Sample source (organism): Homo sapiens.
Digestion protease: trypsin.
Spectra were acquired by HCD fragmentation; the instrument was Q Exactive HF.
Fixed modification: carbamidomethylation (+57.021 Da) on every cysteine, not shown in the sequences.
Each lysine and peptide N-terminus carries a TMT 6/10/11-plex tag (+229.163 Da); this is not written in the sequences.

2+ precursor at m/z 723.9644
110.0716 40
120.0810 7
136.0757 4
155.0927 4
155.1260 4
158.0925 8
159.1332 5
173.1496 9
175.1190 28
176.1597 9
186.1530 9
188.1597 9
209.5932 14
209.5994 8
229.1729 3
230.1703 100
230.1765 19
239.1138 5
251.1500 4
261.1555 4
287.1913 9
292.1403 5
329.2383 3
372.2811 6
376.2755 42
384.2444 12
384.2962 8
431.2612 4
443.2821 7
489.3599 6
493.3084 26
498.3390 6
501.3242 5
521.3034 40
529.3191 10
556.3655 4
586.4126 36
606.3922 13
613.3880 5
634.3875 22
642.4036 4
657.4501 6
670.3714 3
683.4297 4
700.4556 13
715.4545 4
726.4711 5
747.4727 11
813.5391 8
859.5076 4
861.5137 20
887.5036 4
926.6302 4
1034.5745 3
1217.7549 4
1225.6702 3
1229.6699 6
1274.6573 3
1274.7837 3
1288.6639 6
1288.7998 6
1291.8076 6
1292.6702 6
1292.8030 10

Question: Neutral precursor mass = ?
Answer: The value is 1445.914 Da, the product of (m/z − 1.00728) and 2.

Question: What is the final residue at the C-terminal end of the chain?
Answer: Lysine, written K.

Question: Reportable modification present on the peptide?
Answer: No, nothing to report.

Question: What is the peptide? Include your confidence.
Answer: PGHIINPIK 99%

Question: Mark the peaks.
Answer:
ion	m/z
intact tag	230.17
y1	376.28
immonium H	110.07
b3	521.30
y3	586.41
a3	493.31
b4	634.39
b6	861.51
y4	700.46
a4	606.39
b2	384.24
b5	747.47
y5	813.54
y2	489.36
y6	926.63
precursor-NH3++	715.45
b6++	431.26
int HI	251.15
y4-NH3	683.43

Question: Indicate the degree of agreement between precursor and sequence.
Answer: Calculation gives m/z 723.9635, hence an error of +1.3 ppm.

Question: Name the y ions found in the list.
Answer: y1, y2, y3, y4, y5 and y6.

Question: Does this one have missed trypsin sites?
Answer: None present.